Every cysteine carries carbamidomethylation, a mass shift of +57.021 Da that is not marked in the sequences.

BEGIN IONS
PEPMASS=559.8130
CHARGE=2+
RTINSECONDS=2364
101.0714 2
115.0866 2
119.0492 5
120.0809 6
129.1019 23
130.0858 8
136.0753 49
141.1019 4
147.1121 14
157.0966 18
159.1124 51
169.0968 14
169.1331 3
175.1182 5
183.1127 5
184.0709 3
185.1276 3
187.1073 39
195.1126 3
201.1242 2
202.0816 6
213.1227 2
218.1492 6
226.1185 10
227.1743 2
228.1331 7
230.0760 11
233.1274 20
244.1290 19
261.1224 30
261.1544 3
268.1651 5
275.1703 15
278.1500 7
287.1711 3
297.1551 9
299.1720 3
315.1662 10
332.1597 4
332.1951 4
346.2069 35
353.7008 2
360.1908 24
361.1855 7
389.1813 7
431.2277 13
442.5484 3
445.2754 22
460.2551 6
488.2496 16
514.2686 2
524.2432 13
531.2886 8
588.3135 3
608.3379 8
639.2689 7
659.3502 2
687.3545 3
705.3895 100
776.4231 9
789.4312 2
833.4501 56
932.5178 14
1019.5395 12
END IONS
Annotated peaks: 147.11 y1, 218.15 y2, 275.17 y3, 346.21 y4, 445.28 y5, 608.34 y6, 705.39 y7, 776.42 y8, 833.45 y9, 932.52 y10, 1019.54 y11, 187.11 b2, 129.10 y1-H2O, 130.09 y1-NH3, 201.12 y2-NH3, 169.10 b2-H2O, 268.17 b3-H2O, 159.11 a2, 157.10 int(VG), 226.12 int(GAP), 228.13 int(VGA), 233.13 int(PY-CO), 244.13 int(SVG), 261.12 int(PY), 299.17 int(VAGA), 315.17 int(SVGA), 332.16 int(APY), 360.19 int(PYV), 389.18 int(GAPY), 431.23 int(APYV), 488.25 int(PYVAG), 136.08 imm(Y)
Assignment: VSVGAPYVAGAK
Assignment confidence: confident
Modified residues: none
Mass error: -1.5 ppm
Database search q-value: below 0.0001
Protein match: Large ribosomal subunit protein bL21 (rplU, A0AA87NUY0)
Location: 47-58
Precursor neutral mass: 1117.611 Da
Order taken from the database: none

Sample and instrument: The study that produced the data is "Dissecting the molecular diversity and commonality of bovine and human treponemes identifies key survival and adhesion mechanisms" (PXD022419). Conditions of this sample: material: cell pellet. Digestion protease: trypsin. The spectra were recorded on Q Exactive.